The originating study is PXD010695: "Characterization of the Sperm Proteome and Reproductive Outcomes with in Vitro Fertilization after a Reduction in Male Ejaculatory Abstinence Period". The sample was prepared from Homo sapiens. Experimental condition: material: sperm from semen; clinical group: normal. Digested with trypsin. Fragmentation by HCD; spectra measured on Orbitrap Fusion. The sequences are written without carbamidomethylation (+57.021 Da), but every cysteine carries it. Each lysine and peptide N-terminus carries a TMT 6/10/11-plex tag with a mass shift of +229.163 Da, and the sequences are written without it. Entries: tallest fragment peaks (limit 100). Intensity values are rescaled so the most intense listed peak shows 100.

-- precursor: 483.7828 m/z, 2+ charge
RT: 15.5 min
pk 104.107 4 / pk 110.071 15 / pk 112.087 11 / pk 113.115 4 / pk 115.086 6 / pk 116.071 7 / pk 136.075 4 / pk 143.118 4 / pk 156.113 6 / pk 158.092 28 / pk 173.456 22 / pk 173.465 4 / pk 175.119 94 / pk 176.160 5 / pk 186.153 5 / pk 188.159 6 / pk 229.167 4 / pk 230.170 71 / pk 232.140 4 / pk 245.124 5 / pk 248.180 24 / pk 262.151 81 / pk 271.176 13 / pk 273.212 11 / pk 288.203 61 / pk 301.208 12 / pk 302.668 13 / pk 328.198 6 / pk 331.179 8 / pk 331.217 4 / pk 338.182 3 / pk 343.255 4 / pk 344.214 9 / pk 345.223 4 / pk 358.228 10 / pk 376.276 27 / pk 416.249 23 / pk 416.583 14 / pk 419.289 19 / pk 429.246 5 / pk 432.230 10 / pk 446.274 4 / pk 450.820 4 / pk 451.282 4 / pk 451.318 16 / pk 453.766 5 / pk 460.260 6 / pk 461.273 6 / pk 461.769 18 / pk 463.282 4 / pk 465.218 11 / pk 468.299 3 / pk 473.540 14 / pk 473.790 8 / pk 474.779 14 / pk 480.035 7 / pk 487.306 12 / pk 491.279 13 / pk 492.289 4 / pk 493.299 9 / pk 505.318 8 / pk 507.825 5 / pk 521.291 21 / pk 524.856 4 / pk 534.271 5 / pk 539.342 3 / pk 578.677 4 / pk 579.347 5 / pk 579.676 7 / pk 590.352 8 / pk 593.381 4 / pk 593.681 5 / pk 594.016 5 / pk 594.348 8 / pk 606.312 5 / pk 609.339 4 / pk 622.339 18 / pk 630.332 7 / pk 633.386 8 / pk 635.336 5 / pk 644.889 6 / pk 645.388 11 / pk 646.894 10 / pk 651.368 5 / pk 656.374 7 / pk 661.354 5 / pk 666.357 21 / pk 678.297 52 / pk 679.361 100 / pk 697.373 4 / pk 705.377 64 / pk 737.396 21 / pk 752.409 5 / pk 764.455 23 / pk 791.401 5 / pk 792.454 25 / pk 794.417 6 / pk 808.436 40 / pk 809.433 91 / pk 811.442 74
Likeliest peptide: AGYTGLR
How sure: 99%
Alternative assignments: none
Elemental formula: C40[13C]4H72N11[15N]O12 | Monoisotopic mass: 965.5497 Da | Error: +1.4 ppm | Bond coverage: 6 of 6 | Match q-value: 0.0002 | From protein: Laminin subunit beta-2 (LAMB2, P55268) | Residues: 958-964 | Observed mass: 965.551 Da | Order taken from the database: none
Peak labels: 112.087 (immonium R-17) | 136.075 (immonium Y) | 158.092 (y1-17) | 175.119 (y1) | 230.170 (intact tag) | 271.176 (y2-17) | 273.212 (a1) | 288.203 (y2) | 301.208 (b1) | 328.198 (y3-17) | 345.223 (y3) | 358.228 (b2) | 429.246 (y4-17) | 446.274 (y4) | 474.779 (prec-18^2) | 493.299 (a3) | 521.291 (b3) | 594.348 (a4) | 609.339 (y5) | 622.339 (b4) | 651.368 (a5) | 661.354 (b5-18) | 666.357 (y6) | 679.361 (b5)